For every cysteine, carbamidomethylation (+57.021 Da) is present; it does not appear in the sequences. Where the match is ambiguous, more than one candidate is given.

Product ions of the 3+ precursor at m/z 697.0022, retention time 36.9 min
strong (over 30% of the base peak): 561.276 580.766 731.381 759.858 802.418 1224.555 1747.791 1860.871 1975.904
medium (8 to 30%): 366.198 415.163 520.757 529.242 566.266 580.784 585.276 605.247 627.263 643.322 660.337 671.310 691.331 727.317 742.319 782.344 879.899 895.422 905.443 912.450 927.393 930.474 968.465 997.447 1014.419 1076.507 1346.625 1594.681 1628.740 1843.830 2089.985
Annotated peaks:
mz,ion
561.276,y4
660.337,y5
731.381,y6
366.198,y6++
802.418,y7
930.474,y8
1747.791,y14
1860.871,y15
1975.904,y16
643.322,y5-NH3
1076.507,y9-NH3
1843.830,y15-NH3
Possible identities:
1. LDLTQHQCYQAAVNHYK	99%
Error: +0.0 ppm; Bonds covered: 8 of 16; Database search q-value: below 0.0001; Neutral mass: 2087.985 Da; Order taken from the database: T4-Y9, N14-K17

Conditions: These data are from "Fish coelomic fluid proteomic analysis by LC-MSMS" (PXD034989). The proteins were cleaved with trypsin. For these measurements the instrument was timsTOF Pro.